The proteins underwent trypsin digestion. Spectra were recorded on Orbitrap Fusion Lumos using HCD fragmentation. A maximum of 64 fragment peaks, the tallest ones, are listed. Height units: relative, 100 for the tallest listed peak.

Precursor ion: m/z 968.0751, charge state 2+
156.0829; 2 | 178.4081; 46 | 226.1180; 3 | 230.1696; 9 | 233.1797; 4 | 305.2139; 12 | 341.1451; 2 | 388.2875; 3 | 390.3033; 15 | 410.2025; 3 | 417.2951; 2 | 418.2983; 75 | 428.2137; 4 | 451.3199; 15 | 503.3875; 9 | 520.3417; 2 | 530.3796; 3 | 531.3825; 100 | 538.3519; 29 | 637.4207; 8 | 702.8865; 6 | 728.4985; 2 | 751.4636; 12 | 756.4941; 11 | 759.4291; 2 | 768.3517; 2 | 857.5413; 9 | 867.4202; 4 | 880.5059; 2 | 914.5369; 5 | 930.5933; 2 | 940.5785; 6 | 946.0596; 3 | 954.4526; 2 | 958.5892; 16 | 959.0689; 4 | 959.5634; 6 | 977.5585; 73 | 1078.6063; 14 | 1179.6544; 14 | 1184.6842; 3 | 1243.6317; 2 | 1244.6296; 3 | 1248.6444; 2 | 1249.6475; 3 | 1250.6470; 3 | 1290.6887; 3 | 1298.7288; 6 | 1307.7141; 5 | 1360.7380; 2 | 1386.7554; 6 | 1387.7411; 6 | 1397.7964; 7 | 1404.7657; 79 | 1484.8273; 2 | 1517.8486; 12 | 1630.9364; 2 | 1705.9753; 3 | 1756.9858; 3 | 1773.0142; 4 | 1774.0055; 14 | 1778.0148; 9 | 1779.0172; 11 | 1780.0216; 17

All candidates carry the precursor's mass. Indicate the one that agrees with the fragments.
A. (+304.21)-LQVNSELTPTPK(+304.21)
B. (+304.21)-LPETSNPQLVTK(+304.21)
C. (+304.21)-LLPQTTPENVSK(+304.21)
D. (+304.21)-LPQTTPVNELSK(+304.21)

C, namely (+304.21)-LLPQTTPENVSK(+304.21).

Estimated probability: 0.99
Fragment assignments: internal PQ 226.1180 | intact tag 305.2139 | internal PEN 341.1451 | a1 390.3033 | b1 418.2983 | internal PQTT 428.2137 | y1 451.3199 | a2 503.3875 | y2-H2O 520.3417 | b2 531.3825 | y2 538.3519 | y3 637.4207 | y10²⁺ 702.8865 | a4 728.4985 | y4 751.4636 | b4 756.4941 | y11²⁺ 759.4291 | b5 857.5413 | y5 880.5059 | a6 930.5933 | b6-H2O 940.5785 | b6 958.5892 | parent-H2O²⁺ 959.0689 | parent-NH3²⁺ 959.5634 | y6 977.5585 | y7 1078.6063 | y8 1179.6544 | b8 1184.6842 | y9-NH3 1290.6887 | b9 1298.7288 | y9 1307.7141 | y10-H2O 1386.7554 | y10-NH3 1387.7411 | b10 1397.7964 | y10 1404.7657 | b11 1484.8273 | y11 1517.8486